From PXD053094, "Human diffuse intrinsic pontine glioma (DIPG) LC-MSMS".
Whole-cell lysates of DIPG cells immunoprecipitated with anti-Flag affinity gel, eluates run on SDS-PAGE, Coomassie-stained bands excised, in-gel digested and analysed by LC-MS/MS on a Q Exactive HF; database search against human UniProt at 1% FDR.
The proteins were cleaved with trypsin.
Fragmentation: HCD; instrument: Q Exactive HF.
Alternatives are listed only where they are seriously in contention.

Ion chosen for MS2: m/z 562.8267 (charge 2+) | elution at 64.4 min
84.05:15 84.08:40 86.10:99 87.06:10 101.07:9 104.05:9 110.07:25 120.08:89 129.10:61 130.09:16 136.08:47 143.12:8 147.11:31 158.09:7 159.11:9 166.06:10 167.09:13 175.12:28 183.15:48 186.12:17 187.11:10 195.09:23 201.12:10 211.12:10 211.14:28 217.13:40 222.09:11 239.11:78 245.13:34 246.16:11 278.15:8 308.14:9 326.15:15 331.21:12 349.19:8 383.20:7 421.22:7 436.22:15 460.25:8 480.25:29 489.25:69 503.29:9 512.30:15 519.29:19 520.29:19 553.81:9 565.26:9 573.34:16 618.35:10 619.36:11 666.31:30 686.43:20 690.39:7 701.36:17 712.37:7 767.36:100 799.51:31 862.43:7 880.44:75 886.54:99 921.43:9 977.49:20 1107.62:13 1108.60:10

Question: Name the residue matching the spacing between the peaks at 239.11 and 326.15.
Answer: The two peaks differ by 87.04; this matches serine (S), residue mass 87.03.

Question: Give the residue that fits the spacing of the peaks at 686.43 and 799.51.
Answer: The separation is 113.08, consistent with leucine or isoleucine (L/I) at residue mass 113.08.

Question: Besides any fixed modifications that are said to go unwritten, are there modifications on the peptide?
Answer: Modifications to report: none.

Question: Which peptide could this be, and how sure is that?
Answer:
1) THSLLLEVGR (99%)

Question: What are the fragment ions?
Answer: immonium E-H2O at 84.05; immonium L/I at 86.10; immonium H at 110.07; y1-NH3 at 158.09; y1 at 175.12; a2 at 211.12; b2 at 239.11; b3-H2O at 308.14; b3 at 326.15; y3 at 331.21; b4-H2O at 421.22; y4 at 460.25; y9-H2O(2+) at 503.29; y9(2+) at 512.30; precursor-H2O(2+) at 553.81; y5 at 573.34; y6 at 686.43; y7 at 799.51; y8 at 886.54

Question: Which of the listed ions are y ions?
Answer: y1, y3, y4, y5, y6, y7, y8 and y9.

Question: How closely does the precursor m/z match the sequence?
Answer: The theoretical m/z is 562.8248, which gives an error of +3.5 ppm.

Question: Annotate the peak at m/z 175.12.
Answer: m/z 175.12 is y1: the last residue (R), charge 1+.